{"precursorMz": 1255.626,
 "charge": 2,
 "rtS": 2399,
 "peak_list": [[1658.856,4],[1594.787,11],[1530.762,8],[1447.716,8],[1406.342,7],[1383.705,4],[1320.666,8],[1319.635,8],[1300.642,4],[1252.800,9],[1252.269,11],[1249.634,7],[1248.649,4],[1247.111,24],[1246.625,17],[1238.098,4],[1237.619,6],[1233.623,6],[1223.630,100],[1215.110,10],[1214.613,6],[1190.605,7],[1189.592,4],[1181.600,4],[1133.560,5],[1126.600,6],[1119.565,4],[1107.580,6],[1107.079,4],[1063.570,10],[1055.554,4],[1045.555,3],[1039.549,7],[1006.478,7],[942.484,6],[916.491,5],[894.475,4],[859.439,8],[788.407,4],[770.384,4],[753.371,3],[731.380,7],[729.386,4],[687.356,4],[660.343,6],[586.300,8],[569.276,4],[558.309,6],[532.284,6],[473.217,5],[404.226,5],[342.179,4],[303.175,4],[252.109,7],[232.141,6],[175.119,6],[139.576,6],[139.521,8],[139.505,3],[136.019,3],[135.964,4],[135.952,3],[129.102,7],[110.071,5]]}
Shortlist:
1. MLNNLTTKFQEALM[+15.9949]QAQQTAGR, 99%
Mods: oxidation on M14 | Molecular formula: C105H176N32O35S2 | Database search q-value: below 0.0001 | Measured neutral mass: 2509.237 Da
Peak labels:
  175.119 y1
  232.141 y2
  303.175 y3
  342.179 internal-LNN
  404.226 y4
  473.217 b4
  532.284 y5
  558.309 a5
  569.276 b5-NH3
  586.300 b5
  660.343 y6
  687.356 b6
  731.380 y7
  770.384 b7-H2O
  788.407 b7
  859.439 y8
  916.491 b8
  1006.478 y9
  1045.555 b9-H2O
  1055.554 y10-CH4SO
  1063.570 b9
  1119.565 y10
  1126.600 y11-CH4SO
  1133.560 y20²⁺
  1181.600 y21-NH3²⁺
  1190.605 y11
  1223.630 prec-CH4SO²⁺
  1246.625 prec-H2O²⁺
  1247.111 prec-NH3²⁺
  1319.635 y12
  1320.666 b11
  1383.705 y13-CH4SO
  1447.716 y13
  1530.762 y14-CH4SO
  1594.787 y14
  1658.856 y15-CH4SO

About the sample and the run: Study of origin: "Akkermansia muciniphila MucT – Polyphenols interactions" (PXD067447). The sample analysed here came from Akkermansia muciniphila ATCC BAA-835. The sample: strain: MucT (ATCC BAA-835); material: cells; medium: basal medium; treatment: vehicle control; time: 21 h. Digestion: trypsin. Fragmentation was carried out by HCD, with Orbitrap Exploris 480 as the instrument.